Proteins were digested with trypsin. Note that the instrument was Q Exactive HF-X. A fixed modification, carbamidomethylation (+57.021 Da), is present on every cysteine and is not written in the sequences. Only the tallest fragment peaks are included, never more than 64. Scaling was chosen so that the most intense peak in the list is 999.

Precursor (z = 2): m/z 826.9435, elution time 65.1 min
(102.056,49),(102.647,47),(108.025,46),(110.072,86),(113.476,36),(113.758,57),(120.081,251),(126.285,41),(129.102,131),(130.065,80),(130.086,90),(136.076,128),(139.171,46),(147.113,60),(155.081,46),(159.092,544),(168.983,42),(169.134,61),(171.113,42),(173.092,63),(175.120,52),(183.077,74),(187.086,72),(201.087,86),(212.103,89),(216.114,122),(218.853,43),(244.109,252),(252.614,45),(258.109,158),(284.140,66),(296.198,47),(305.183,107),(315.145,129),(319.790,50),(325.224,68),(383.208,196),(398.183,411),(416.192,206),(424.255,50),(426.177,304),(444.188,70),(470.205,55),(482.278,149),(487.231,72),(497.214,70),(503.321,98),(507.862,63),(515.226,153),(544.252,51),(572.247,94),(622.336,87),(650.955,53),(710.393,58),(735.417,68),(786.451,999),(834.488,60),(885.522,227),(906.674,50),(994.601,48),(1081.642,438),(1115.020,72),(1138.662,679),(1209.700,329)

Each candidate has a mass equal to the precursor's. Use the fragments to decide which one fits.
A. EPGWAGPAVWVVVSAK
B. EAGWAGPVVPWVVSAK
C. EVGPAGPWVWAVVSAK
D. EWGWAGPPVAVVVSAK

EAGWAGPVVPWVVSAK, candidate B. Matched b and y fragment ions: 4 for A, 13 for B, 3 for C and 3 for D.

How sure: confident
Fragment assignments: 102.056 a1 | 129.102 y1-H2O | 130.086 y1-NH3 | 147.113 y1 | 155.081 GP internal | 159.092 imm W | 173.092 a2 | 183.077 b2-H2O | 201.087 b2 | 216.114 GW-CO internal | 244.109 GW internal | 258.109 b3 | 284.140 PW internal | 296.198 PVV internal | 305.183 y3 | 315.145 AGW internal | 383.208 VPW internal | 416.192 a4 | 426.177 b4-H2O | 444.188 b4 | 482.278 VVPW internal | 487.231 a5 | 497.214 b5-H2O | 503.321 y5 | 515.226 b5 | 544.252 a6 | 572.247 b6 | 786.451 y7 | 885.522 y8 | 1081.642 y10 | 1138.662 y11 | 1209.700 y12